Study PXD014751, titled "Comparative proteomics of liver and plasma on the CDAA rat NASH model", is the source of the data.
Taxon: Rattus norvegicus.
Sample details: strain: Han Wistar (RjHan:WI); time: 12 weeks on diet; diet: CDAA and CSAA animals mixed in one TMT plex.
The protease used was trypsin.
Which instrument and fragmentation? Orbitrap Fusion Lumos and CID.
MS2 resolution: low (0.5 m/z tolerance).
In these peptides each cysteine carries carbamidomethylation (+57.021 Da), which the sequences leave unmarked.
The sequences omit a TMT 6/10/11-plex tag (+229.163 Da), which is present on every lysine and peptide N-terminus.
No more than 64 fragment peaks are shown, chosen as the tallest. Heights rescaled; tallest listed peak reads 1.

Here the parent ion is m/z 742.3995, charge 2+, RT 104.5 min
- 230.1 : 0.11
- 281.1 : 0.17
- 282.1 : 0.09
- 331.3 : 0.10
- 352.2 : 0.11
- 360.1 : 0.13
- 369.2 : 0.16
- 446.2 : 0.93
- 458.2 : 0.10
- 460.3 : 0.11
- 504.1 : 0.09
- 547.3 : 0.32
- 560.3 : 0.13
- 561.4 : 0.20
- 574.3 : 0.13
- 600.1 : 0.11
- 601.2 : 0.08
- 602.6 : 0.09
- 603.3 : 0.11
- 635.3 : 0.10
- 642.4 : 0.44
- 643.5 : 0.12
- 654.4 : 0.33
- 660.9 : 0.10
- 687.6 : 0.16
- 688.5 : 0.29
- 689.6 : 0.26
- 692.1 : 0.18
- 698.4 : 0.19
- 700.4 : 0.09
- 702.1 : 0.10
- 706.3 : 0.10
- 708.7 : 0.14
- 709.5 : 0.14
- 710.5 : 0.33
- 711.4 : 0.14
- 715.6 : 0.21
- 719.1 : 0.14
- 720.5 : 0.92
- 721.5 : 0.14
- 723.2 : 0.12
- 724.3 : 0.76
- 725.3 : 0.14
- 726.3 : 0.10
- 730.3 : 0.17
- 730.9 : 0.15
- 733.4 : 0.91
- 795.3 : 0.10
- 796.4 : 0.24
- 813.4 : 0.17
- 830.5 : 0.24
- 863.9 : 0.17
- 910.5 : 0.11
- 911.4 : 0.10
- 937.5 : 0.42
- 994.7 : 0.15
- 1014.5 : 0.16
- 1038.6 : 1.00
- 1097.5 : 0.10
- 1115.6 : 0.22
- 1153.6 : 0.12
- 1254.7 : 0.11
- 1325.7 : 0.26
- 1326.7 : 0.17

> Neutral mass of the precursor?
1482.784 Da. Working: subtract the proton mass 1.00728 from the m/z, then multiply by 2.

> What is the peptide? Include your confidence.
TDTPGEAITPPR 99%

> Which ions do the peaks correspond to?
y10 at 1038.6, b2 at 446.2, precursor-H2O 2+ at 733.4, y9 at 937.5, y6 at 654.4, b3 at 547.3, b6 at 830.5, b9 at 1115.6, b8 at 1014.5, y3 at 369.2, y11 at 1153.6, y3-NH3 at 352.2, b9-H2O at 1097.5, b1 at 331.3

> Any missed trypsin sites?
No.